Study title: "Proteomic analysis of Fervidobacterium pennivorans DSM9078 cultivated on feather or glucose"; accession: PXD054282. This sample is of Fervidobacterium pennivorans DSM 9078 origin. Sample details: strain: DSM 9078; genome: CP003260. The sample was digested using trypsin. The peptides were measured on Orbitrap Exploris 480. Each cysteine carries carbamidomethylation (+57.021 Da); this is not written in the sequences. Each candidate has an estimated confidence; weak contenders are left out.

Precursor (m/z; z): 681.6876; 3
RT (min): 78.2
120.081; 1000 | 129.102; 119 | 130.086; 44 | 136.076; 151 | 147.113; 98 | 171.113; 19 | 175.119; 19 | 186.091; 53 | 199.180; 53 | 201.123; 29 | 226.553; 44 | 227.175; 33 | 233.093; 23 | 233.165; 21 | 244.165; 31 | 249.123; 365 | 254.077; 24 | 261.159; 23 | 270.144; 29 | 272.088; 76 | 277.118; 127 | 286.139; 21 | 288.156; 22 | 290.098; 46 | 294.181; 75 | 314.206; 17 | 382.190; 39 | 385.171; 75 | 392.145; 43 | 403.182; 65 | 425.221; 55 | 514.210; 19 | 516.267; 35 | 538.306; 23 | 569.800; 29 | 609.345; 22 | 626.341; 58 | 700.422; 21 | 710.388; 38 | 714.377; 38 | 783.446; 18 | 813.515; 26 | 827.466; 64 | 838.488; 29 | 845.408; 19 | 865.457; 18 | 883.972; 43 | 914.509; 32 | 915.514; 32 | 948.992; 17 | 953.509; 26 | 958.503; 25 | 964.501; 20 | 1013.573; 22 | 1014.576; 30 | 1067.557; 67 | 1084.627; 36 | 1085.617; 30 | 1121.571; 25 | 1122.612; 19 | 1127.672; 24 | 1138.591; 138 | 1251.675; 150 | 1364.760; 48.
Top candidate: FEDSSLILANDKTAIMFK [0.99]
PTMs: none | Elemental formula: C92H147N21O29S | Theoretical neutral mass: 2042.0394 Da | Error: +0.8 ppm | Explained intensity: 73% | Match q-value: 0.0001 | Source protein: Uncharacterized protein (Ferpe_1996, H9UEV1) | Location: 74-91 | Measured neutral mass: 2042.041 Da | Order taken from the database: F1-E2, S4-L6
Labelled peaks: 120.08 [imm(F)] | 129.10 [y_1-H2O+] | 130.09 [y_1-NH3+] | 147.11 [y_1+] | 199.18 [LI-CO internal] | 201.12 [SL internal] | 227.18 [LI internal] | 249.12 [a_2+] | 270.14 [SSL-H2O internal] | 272.09 [DSS-H2O internal] | 277.12 [b_2+] | 288.16 [SSL internal] | 290.10 [DSS internal] | 294.18 [y_2+] | 314.21 [SLI internal] | 392.15 [b_3+] | 403.18 [DSSL internal] | 425.22 [y_3+] | 538.31 [y_4+] | 569.80 [y_10++] | 609.35 [y_5+] | 626.34 [y_11++] | 710.39 [y_6+] | 838.49 [y_7+] | 883.97 [y_16++] | 953.51 [y_8+] | 1067.56 [y_9+] | 1121.57 [y_10-NH3+] | 1138.59 [y_10+] | 1251.68 [y_11+] | 1364.76 [y_12+]